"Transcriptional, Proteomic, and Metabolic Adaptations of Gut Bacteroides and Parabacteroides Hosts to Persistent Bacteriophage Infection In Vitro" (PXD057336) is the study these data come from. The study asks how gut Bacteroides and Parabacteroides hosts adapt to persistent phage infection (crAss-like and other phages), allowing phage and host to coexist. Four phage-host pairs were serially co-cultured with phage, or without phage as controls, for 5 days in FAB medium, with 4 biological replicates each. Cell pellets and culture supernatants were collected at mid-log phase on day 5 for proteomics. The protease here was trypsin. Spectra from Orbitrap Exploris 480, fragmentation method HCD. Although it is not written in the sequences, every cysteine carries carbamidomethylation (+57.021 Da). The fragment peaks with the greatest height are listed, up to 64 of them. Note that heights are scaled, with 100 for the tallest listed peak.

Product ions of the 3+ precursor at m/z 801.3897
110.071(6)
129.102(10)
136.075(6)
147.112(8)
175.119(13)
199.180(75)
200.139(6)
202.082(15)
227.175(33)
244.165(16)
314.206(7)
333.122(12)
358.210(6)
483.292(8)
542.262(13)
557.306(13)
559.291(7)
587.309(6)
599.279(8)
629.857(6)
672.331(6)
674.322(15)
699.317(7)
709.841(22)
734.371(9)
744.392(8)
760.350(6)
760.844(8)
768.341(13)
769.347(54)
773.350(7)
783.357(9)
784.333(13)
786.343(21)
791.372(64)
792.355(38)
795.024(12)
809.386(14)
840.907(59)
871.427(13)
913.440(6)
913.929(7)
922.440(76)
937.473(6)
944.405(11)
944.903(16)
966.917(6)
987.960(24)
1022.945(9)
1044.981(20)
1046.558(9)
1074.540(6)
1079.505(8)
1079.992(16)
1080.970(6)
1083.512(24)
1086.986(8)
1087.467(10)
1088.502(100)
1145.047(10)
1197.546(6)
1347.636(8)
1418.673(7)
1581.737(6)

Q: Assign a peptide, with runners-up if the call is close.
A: LLSNMYVYAGSEHKHDAQNPK [confident]

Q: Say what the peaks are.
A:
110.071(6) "imm H"
129.102(10) "y1-H2O+"
136.075(6) "imm Y"
147.112(8) "y1+"
175.119(13) "n/a"
199.180(75) "a2+"
200.139(6) "n/a"
202.082(15) "int SN"
227.175(33) "b2+"
244.165(16) "y2+"
314.206(7) "b3+"
333.122(12) "int SNM"
358.210(6) "y3+"
483.292(8) "n/a"
542.262(13) "b5-NH3+"
557.306(13) "y5+"
559.291(7) "b5+"
587.309(6) "n/a"
599.279(8) "n/a"
629.857(6) "n/a"
672.331(6) "y6+"
674.322(15) "y12++"
699.317(7) "n/a"
709.841(22) "y13++"
734.371(9) "n/a"
744.392(8) "n/a"
760.350(6) "n/a"
760.844(8) "n/a"
768.341(13) "n/a"
769.347(54) "n/a"
773.350(7) "n/a"
783.357(9) "n/a"
784.333(13) "n/a"
786.343(21) "n/a"
791.372(64) "y14++"
792.355(38) "y7-NH3+"
795.024(12) "n/a"
809.386(14) "y7+"
840.907(59) "y15++"
871.427(13) "n/a"
913.440(6) "y16-H2O++"
913.929(7) "y16-NH3++"
922.440(76) "y16++"
937.473(6) "y8+"
944.405(11) "n/a"
944.903(16) "n/a"
966.917(6) "n/a"
987.960(24) "y17++"
1022.945(9) "n/a"
1044.981(20) "y18++"
1046.558(9) "n/a"
1074.540(6) "y9+"
1079.505(8) "n/a"
1079.992(16) "b19++"
1080.970(6) "n/a"
1083.512(24) "n/a"
1086.986(8) "n/a"
1087.467(10) "n/a"
1088.502(100) "y19++"
1145.047(10) "y20++"
1197.546(6) "n/a"
1347.636(8) "y12+"
1418.673(7) "y13+"
1581.737(6) "y14+"

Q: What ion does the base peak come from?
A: The ion y19++ accounts for m/z 1088.502: the last 19 residues (SNMYVYAGSEHKHDAQNPK), charge 2+.

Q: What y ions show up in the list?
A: y1, y2, y3, y5, y6, y7, y8, y9, y12, y13, y14, y15, y16, y17, y18, y19 and y20.

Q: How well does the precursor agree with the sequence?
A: Theoretical m/z 801.3901; mass error -0.5 ppm.